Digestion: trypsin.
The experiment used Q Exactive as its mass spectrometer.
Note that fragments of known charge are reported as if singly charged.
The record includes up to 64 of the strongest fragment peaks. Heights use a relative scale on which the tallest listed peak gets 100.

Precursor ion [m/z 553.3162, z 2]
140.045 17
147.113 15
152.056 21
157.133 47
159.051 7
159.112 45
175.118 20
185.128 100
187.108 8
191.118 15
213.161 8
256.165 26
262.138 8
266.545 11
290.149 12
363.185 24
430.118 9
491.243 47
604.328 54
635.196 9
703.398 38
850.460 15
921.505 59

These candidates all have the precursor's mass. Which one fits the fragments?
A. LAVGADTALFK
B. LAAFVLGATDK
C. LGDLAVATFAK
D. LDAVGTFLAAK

LAAFVLGATDK, candidate B. Matched fragment ions of the b and y series: 3 for A, 10 for B, 1 for C and 1 for D.

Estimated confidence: 0.99
Peak identities: b2 at 185.128, y9 at 921.505, y6 at 604.328, y5 at 491.243, a2 at 157.133, y7 at 703.398, b3 at 256.165, y3 at 363.185, y8 at 850.460, y1 at 147.113, internal AAF at 290.149, y2 at 262.138, internal VL at 213.161